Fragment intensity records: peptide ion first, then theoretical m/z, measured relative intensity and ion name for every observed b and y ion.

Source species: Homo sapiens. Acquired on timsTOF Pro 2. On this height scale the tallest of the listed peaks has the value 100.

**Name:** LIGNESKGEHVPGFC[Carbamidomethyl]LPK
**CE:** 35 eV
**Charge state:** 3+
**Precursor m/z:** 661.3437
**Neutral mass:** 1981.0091
Ion m/z, abundance, Ion
284.197, 71.58, b3
409.715, 66.65, y7²⁺
459.249, 28.39, y8²⁺
517.280, 74.07, y4
533.270, 85.21, b10²⁺
631.330, 30.86, b12²⁺
664.349, 24.69, y5
721.370, 13.57, y6
728.374, 67.92, y13²⁺
742.409, 43.21, b7
813.391, 64.21, b15²⁺
818.423, 83.94, y7
869.933, 32.10, b16²⁺
878.428, 64.21, y16²⁺
928.473, 12.35, b9
934.970, 30.86, y17²⁺
1054.550, 28.39, y9
1164.601, 100.00, b11
1240.614, 28.39, y11

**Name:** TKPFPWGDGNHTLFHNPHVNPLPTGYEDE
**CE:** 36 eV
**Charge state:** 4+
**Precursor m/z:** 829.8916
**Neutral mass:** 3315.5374
Ion m/z, abundance, Ion
230.150, 100.00, b2
263.087, 76.90, y2
392.130, 42.85, y3
474.271, 47.24, b4
555.193, 26.37, y4
612.215, 63.72, y5
619.291, 51.66, b11²⁺
669.815, 61.52, b12²⁺
713.262, 45.04, y6
726.357, 95.61, b13²⁺
799.891, 26.37, b14²⁺
810.315, 52.73, y7
925.442, 34.06, b16²⁺
929.452, 24.17, b8
933.426, 67.04, y16²⁺
1042.498, 43.95, b18²⁺
1134.495, 42.85, y10
1149.054, 23.07, b20²⁺
1197.580, 71.44, b21²⁺
1254.122, 56.05, b22²⁺
1422.144, 12.08, y25²⁺
1451.707, 61.52, b13
1463.215, 15.38, b26²⁺
1467.675, 31.86, y13
1581.718, 10.99, y14

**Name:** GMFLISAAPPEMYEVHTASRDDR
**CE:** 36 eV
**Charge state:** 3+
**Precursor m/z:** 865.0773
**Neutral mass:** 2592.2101
Ion m/z, abundance, Ion
336.138, 16.92, b3
449.222, 58.45, b4
561.274, 35.38, y4
562.306, 61.52, b5
791.412, 20.00, b8
853.384, 41.53, y14²⁺
901.910, 61.52, y15²⁺
937.429, 15.38, y16²⁺
937.944, 18.46, b17²⁺
972.947, 39.99, y17²⁺
973.463, 41.53, b18²⁺
1016.463, 100.00, y18²⁺
1016.979, 35.38, b19²⁺
1073.005, 67.68, y19²⁺
1203.081, 16.92, y21²⁺

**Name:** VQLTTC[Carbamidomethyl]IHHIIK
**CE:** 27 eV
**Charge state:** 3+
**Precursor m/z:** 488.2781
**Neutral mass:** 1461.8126
Ion m/z, abundance, Ion
228.134, 27.44, b2
260.197, 22.55, y2
324.203, 90.19, y5²⁺
341.218, 21.57, b3
460.760, 71.58, y7²⁺
510.340, 63.72, y4
511.284, 100.00, y8²⁺
561.808, 24.51, y9²⁺
618.350, 71.58, y10²⁺
647.399, 40.19, y5
682.379, 26.46, y11²⁺
760.483, 19.60, y6
920.513, 21.57, y7
1021.561, 10.78, y8
1122.609, 13.72, y9

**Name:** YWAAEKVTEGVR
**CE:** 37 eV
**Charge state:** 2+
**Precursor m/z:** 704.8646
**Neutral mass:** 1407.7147
Ion m/z, abundance, Ion
331.209, 24.07, y3
350.150, 100.00, b2
421.187, 43.53, b3
460.251, 9.26, y4
492.224, 41.67, b4
561.299, 53.71, y5
621.267, 50.00, b5
660.367, 44.43, y6
749.362, 10.19, b6
788.462, 23.14, y7
917.505, 9.26, y8
988.542, 34.25, y9
1059.579, 45.36, y10

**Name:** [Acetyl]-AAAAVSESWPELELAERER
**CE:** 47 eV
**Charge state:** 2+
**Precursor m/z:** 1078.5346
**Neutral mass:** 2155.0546
Ion m/z, abundance, Ion
256.129, 39.28, b3
327.166, 48.22, b4
426.235, 37.50, b5
1015.553, 98.19, y8
1241.648, 100.00, y10
1514.760, 19.64, y12

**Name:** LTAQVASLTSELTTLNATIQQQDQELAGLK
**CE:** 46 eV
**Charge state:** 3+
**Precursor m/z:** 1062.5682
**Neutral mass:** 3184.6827
Ion m/z, abundance, Ion
317.218, 58.64, y3
388.255, 100.00, y4
414.235, 66.65, b4
501.340, 34.67, y5
513.303, 29.32, b5
565.296, 42.68, y10²⁺
584.340, 33.33, b6
629.325, 14.66, y11²⁺
630.382, 14.66, y6
671.372, 75.98, b7
736.391, 14.66, y13²⁺
758.441, 28.00, y7
771.910, 91.99, y14²⁺
873.468, 36.01, y8
885.504, 26.66, b9
1001.526, 13.33, y9
1043.063, 58.64, y19²⁺
1101.579, 13.33, b11
1129.585, 13.33, y10
1214.663, 86.67, b12
1257.643, 30.66, y11
1258.166, 41.33, y23²⁺
1315.710, 14.66, b13
1370.727, 16.00, y12
1386.735, 18.66, y26²⁺
1471.775, 68.02, y13
1542.812, 32.01, y14
1656.855, 17.33, y15

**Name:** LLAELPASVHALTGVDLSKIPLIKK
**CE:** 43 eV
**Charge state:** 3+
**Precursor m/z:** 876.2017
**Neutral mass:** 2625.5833
Ion m/z, abundance, Ion
227.175, 100.00, b2
275.208, 74.02, y2
298.213, 96.09, b3
388.292, 28.56, y3
427.255, 66.21, b4
520.366, 76.61, y9²⁺
540.339, 31.18, b5
598.429, 70.12, y5
627.413, 80.52, y11²⁺
795.461, 36.35, b8
916.572, 48.05, y17²⁺
960.088, 96.09, y18²⁺
995.607, 68.85, y19²⁺
1044.133, 31.18, y20²⁺
1100.675, 67.53, y21²⁺
1154.751, 12.99, y10
1165.196, 31.18, y22²⁺
1200.715, 49.34, y23²⁺
1253.819, 27.27, y11
1257.257, 49.34, y24²⁺
1310.841, 94.82, y12
1411.888, 14.28, y13
1596.009, 14.28, y15

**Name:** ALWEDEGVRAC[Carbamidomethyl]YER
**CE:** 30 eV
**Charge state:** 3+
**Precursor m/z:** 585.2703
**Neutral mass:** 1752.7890
Ion m/z, abundance, Ion
467.225, 58.64, y3
477.235, 100.00, y7²⁺
500.250, 68.95, b4
505.745, 28.74, y8²⁺
570.267, 37.94, y9²⁺
627.255, 52.88, y4
627.780, 49.41, y10²⁺
692.302, 48.27, y11²⁺
698.293, 27.59, y5
785.341, 70.12, y12²⁺

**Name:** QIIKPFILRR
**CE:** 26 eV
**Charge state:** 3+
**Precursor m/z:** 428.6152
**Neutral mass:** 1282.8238
Ion m/z, abundance, Ion
352.732, 47.36, y5²⁺
401.258, 100.00, y6²⁺
444.304, 48.41, y3
465.306, 66.31, y7²⁺
521.848, 92.63, y8²⁺
555.363, 11.58, b9²⁺
557.388, 24.21, y4
578.390, 78.96, y9²⁺
704.457, 10.53, y5
801.509, 21.06, y6
929.604, 13.68, y7

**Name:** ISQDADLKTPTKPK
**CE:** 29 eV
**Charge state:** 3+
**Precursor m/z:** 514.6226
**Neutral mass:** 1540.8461
Ion m/z, abundance, Ion
372.261, 47.00, y3
456.797, 100.00, y8²⁺
570.361, 63.87, y5
607.343, 59.03, y11²⁺
630.273, 77.10, b6
671.409, 28.91, y6
799.504, 25.29, y7
912.588, 93.99, y8
1027.615, 30.13, y9
1213.679, 25.29, y11

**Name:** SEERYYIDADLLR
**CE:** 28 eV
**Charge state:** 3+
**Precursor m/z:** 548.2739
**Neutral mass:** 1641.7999
Ion m/z, abundance, Ion
288.203, 66.65, y2
401.287, 100.00, y3
502.226, 53.76, b4
516.314, 47.31, y4
587.351, 73.10, y5
649.349, 46.24, y10²⁺
665.289, 47.31, b5
702.378, 54.83, y6
713.870, 11.83, y11²⁺
815.462, 45.17, y7
828.352, 53.76, b6
941.436, 31.18, b7
1056.463, 48.39, b8
1141.589, 30.10, y9

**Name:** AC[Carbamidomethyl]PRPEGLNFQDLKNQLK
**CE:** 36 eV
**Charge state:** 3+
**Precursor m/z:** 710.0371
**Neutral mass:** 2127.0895
Ion m/z, abundance, Ion
429.756, 20.41, y7²⁺
502.298, 67.33, y4
567.319, 20.41, y9²⁺
571.774, 100.00, b10²⁺
624.341, 100.00, y10²⁺
630.393, 95.90, y5
858.504, 48.97, y7
881.430, 55.08, b8
986.563, 42.85, y8
995.473, 83.69, b9
1133.631, 46.95, y9